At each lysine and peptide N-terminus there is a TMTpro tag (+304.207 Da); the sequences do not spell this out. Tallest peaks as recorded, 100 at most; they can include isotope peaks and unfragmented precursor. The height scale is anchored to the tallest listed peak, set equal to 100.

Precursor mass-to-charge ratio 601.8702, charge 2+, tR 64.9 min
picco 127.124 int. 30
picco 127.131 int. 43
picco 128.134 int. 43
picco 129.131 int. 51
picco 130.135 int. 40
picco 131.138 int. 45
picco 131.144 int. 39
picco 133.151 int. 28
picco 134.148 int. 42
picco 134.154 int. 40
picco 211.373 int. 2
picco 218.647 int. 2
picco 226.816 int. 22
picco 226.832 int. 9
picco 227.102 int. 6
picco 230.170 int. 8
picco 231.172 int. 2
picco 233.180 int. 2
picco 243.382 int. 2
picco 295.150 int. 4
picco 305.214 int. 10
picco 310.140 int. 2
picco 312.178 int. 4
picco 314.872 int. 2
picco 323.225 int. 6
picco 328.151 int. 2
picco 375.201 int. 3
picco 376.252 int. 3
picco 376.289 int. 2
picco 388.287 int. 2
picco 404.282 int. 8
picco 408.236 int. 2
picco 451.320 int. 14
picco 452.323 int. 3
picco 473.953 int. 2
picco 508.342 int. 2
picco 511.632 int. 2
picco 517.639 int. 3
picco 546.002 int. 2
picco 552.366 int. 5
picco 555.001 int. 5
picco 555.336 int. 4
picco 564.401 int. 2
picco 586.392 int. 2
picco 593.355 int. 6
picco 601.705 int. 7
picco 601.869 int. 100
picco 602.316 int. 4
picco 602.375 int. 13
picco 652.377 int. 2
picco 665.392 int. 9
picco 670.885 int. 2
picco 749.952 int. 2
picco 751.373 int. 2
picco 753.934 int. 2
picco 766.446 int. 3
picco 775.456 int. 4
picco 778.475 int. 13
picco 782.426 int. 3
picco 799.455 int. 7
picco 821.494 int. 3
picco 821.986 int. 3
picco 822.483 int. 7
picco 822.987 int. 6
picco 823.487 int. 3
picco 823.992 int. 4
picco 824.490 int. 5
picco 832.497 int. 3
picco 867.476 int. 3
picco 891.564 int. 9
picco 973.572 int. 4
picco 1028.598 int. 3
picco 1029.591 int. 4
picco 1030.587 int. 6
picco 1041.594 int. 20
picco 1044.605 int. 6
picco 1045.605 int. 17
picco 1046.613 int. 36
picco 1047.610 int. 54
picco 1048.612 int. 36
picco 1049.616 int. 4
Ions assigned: 127.124: reporter; 127.131: reporter; 128.134: reporter; 129.131: reporter; 130.135: reporter; 131.138: reporter; 131.144: reporter; 133.151: reporter; 134.148: reporter; 134.154: reporter; 295.150: y2-NH3; 305.214: tag ion; 312.178: y2; 376.289: a1; 404.282: b1; 408.236: y3-NH3; 593.355: precursor-NH3²⁺; 601.869: precursor²⁺; 602.375: precursor²⁺+i; 665.392: b3; 778.475: b4; 782.426: y6-NH3; 799.455: y6; 891.564: b5
Assignment: VFNIIHR, probable
Modified residues: only the fixed ones
Molecular formula: C50[13C]7H92N14[15N]2O12
Share of listed intensity explained: 61%
Bond coverage: 4 of 6
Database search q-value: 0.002
Measured neutral mass: 1201.726 Da

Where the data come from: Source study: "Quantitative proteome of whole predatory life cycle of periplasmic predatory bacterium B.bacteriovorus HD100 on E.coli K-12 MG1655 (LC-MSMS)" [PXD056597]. The biological material was derived from Bdellovibrio bacteriovorus HD100. The sample: strain: HD100 and K-12 MG1655; material: cell pellet; genotype: wild type; medium: Ca/HEPES buffer. The protease used was trypsin. The experiment used Orbitrap Fusion Lumos as its mass spectrometer.